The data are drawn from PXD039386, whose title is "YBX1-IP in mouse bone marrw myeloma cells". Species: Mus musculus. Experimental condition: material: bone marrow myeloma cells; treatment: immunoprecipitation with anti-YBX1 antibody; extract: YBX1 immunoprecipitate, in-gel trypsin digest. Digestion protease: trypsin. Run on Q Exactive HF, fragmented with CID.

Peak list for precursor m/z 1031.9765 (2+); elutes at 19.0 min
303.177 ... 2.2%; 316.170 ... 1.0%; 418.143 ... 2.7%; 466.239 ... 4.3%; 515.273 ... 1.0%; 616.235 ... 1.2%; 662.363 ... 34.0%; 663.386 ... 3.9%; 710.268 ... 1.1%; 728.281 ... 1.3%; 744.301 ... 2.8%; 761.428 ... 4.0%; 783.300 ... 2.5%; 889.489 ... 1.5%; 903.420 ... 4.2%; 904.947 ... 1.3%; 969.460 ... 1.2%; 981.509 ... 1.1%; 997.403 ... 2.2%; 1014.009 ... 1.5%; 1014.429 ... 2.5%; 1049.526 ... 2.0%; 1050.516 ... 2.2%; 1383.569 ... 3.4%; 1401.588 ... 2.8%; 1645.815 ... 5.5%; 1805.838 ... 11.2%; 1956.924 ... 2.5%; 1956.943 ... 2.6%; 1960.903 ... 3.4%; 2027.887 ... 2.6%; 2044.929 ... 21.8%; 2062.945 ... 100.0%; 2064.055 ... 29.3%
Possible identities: {"QEC[+57.0215]PTQGNVC[+57.0215]QVPVYQR": 0.99}
Monoisotopic mass: 2061.9360 Da; Mass error: +1.2 ppm; Matched intensity: 71%; Bond coverage: 10 of 16; Species: Mus musculus; Residues whose order the peaks leave open: Q1-E2, P4-T5, G7-V9, P13-V14, Q16-R17
What each peak is: y2+ = 303.177, b3+ = 418.143, y3+ = 466.239, b5+ = 616.235, y5+ = 662.363, b6+ = 744.301, y6+ = 761.428, b7-H2O+ = 783.300, y7+ = 889.489, y15++ = 903.420, b9-NH3+ = 997.403, b9+ = 1014.429, y8+ = 1049.526, b12-H2O+ = 1383.569, b12+ = 1401.588, y14+ = 1645.815, y15+ = 1805.838, precursor+ = 2062.945